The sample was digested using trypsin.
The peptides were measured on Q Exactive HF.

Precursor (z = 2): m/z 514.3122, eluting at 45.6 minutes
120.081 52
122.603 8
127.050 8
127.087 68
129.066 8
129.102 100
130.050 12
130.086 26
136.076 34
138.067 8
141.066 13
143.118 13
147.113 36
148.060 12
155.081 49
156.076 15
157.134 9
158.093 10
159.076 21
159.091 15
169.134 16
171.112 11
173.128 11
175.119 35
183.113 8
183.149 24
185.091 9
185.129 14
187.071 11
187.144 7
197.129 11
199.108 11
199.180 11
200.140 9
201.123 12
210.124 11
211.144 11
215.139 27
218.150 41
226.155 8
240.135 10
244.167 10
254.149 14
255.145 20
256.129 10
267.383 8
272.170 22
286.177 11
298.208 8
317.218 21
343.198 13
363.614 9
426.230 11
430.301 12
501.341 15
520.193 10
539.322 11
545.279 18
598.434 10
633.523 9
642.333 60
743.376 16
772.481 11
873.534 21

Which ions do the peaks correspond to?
[(147.113, "y1 +K"), (218.150, "y2 +A"), (317.218, "y3 +V"), (430.301, "y4 +L"), (501.341, "y5 +A"), (772.481, "y8 +GTL"), (873.534, "y9 +T"), (155.081, "b2 +GP"), (256.129, "b3 +T"), (129.102, "y1-H2O"), (130.086, "y1-NH3"), (200.140, "y2-H2O"), (201.123, "y2-NH3"), (127.087, "a2"), (286.177, "internal TLA"), (343.198, "internal GTLA")]

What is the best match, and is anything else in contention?
GPTGTLALVAK
Confidence in the match: almost certain

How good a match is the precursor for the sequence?
A theoretical m/z of 514.3109 puts the error at +2.4 ppm.

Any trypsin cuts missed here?
No missed sites.

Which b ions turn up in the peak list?
b2 and b3.